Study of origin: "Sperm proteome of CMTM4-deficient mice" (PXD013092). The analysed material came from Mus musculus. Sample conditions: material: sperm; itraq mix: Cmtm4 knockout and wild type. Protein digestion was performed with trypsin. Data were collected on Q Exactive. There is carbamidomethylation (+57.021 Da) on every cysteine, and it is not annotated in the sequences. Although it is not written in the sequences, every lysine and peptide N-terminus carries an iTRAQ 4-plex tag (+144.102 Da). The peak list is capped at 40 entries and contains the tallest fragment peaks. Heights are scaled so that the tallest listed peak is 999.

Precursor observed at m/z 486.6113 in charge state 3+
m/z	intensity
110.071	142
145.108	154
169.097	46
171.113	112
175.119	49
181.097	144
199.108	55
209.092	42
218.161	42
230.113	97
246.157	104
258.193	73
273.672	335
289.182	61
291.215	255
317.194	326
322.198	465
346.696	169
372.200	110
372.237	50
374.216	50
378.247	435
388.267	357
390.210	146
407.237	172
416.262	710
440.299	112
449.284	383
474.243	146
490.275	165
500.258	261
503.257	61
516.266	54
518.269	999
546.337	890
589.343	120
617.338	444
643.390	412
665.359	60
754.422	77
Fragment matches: 291.215: y1 +K, 378.247: y2 +S, 449.284: y3 +A, 546.337: y4 +P, 273.672: y4^2, 643.390: y5 +P, 322.198: y5^2, 390.210: b3 +GST, 518.269: b4 +Q, 617.338: b5 +V, 372.200: b3-18, 500.258: b4-18, 490.275: a4, 589.343: a5, 169.097: int PA, 171.113: int PT-28, 181.097: int PT-18, 199.108: int PT, 230.113: int TQ, 145.108: cleaved tag
Interpretation: GSTQVPTPPASK, near certain
Mods: only the fixed ones
Chemical formula: C58[13C]6H108N16[15N]2O20
Calculated monoisotopic mass: 1456.8129 Da
Mass error: -0.6 ppm
Matched intensity: 68%
Backbone bonds with an ion: 8 of 11
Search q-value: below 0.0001
Species: Mus musculus
Measured neutral mass: 1456.812 Da
Order not fixed by the main ion series: G1-T3, P6-T7